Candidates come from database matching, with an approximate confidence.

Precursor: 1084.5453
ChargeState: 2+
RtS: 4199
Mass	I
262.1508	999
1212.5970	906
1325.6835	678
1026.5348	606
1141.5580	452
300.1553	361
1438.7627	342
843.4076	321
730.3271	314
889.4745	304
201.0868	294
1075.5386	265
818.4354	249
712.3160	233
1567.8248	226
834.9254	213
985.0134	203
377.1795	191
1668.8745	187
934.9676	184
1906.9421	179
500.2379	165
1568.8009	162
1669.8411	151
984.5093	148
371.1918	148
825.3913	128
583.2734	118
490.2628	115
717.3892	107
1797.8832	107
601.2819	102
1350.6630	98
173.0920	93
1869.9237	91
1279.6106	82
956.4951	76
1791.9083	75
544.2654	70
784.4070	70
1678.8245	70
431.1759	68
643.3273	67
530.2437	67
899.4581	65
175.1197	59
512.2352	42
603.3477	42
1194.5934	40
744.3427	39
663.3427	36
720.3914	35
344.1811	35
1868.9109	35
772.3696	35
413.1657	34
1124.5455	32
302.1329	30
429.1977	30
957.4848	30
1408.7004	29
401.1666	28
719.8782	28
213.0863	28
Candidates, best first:
- AEVAETEIIADHATNLIDSR (prob. 0.99)
Modified residues: none
Chemical formula: C91H150N26O35
Theoretical neutral mass: 2167.0757 Da
Precursor error: +0.2 ppm
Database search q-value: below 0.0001
From protein: Surface antigen (D15) (Pden_2679, A1B5H2)
Residues: 195-214
Taxon: Paracoccus denitrificans
Neutral mass: 2167.076 Da
Fragment matches: y1 = 175.12; y2 = 262.15; y3 = 377.18; y4 = 490.26; y5 = 603.35; y6 = 717.39; y7 = 818.44; y8 = 889.47; y9 = 1026.53; y10 = 1141.56; y11 = 1212.60; y12 = 1325.68; y12(2+) = 663.34; y13 = 1438.76; y13(2+) = 719.88; y14 = 1567.82; y14(2+) = 784.41; y15 = 1668.87; y15(2+) = 834.93; y16 = 1797.88; y16(2+) = 899.46; y17 = 1868.91; y17(2+) = 934.97; y18(2+) = 984.51; b2 = 201.09; b3 = 300.16; b4 = 371.19; b5 = 500.24; b6 = 601.28; b7 = 730.33; b8 = 843.41; b9 = 956.50; b12 = 1279.61; b13 = 1350.66; b16 = 1678.82; b17 = 1791.91; b18 = 1906.94; y11-H2O = 1194.59; b6-H2O = 583.27; b7-H2O = 712.32; b8-H2O = 825.39; b11-H2O = 1124.55; a2 = 173.09; prec-H2O(2+) = 1075.54; AET internal = 302.13; TEI internal = 344.18; EVAE internal = 429.20; AETE internal = 431.18; y18(2+)+i = 985.01

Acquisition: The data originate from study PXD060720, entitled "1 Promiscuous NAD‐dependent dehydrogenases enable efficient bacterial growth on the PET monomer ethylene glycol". The specimen is from Paracoccus denitrificans SD1. Experimental condition: material: cells. Digestion protease: trypsin. The peptide ions were fragmented by HCD; the mass spectrometer was Orbitrap Exploris 480.